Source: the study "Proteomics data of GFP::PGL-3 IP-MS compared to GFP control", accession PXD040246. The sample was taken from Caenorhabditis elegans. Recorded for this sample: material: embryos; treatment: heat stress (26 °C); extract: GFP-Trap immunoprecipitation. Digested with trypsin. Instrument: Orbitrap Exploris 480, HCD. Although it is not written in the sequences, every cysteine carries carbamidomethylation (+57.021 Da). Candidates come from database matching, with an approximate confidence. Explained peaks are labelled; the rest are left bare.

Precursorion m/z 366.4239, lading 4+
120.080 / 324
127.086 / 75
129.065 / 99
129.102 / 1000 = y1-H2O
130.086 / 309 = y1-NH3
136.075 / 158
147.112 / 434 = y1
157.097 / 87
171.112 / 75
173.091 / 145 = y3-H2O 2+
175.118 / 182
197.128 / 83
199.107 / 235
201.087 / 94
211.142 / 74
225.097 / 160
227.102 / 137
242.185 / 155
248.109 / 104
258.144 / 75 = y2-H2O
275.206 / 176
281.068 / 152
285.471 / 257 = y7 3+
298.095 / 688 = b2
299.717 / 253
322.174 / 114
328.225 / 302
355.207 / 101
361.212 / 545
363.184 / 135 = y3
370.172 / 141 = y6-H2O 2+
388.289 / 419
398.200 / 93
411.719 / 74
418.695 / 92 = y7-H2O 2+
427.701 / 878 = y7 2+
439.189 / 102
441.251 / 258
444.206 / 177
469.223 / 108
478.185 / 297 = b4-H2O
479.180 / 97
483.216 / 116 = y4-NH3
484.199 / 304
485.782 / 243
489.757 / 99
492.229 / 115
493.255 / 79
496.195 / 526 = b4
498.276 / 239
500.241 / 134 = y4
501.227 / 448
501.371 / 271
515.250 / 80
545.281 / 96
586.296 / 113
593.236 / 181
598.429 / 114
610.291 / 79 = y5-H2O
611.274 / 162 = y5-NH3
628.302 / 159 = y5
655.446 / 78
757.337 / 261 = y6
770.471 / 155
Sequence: CHPTLPEQHSEK, probability 0.99
Modifications: only the fixed ones | Monoisotopic mass: 1461.6671 Da | Bond coverage: 8 of 11 | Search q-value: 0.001 | From protein: DNA replication licensing factor MCM2 (mcm-2, Q9XXI9) | Taxon: Caenorhabditis elegans | Measured neutral mass: 1461.666 Da | Stretches of unproven order: C1-H2, P3-T4, S10-E11